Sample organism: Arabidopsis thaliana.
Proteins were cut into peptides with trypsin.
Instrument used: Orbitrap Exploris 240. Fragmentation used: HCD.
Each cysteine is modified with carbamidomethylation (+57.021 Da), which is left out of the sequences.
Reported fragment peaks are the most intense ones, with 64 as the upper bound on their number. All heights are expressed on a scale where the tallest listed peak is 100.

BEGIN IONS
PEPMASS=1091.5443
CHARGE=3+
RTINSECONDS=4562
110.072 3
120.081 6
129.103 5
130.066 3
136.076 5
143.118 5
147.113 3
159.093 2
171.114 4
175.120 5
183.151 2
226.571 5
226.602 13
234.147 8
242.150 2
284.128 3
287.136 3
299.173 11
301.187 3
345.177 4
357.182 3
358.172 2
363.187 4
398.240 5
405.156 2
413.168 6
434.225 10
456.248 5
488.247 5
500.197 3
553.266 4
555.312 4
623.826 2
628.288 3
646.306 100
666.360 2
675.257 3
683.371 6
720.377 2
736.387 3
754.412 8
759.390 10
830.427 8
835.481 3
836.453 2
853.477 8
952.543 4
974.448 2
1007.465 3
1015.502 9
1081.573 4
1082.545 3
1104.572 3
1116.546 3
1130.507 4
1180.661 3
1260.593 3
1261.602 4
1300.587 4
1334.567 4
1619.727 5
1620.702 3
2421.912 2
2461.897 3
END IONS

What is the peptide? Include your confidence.
* GLQVGDLAVVDISATTIDEDGSTGQAIPDAESK, 0.99

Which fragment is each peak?
| m/z | ion |
|---|---|
| 129.103 | y1-H2O |
| 143.118 | a2 |
| 147.113 | y1 |
| 171.114 | b2 |
| 234.147 | y2 |
| 242.150 | int(LQ) |
| 287.136 | int(TGQ) |
| 299.173 | b3 |
| 345.177 | y3-H2O |
| 358.172 | int(TGQA) |
| 363.187 | y3 |
| 398.240 | b4 |
| 413.168 | int(PDAE) |
| 434.225 | y4 |
| 500.197 | int(PDAES) |
| 553.266 | b6-NH3 |
| 628.288 | y6-H2O |
| 646.306 | y6 |
| 683.371 | b7 |
| 736.387 | b8-H2O |
| 754.412 | b8 |
| 759.390 | y7 |
| 830.427 | y8 |
| 835.481 | b9-H2O |
| 836.453 | b9-NH3 |
| 853.477 | b9 |
| 952.543 | b10 |
| 1015.502 | y10 |
| 1116.546 | y11 |
| 1180.661 | b12 |
| 1260.593 | y13 |
| 1261.602 | y13+i |
| 1619.727 | y16 |

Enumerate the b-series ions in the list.
b2, b3, b4, b7, b8, b9, b10 and b12.

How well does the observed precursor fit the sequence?
The deviation from the calculated m/z of 1091.5387 is +5.1 ppm.

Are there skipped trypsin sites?
No missed cleavages.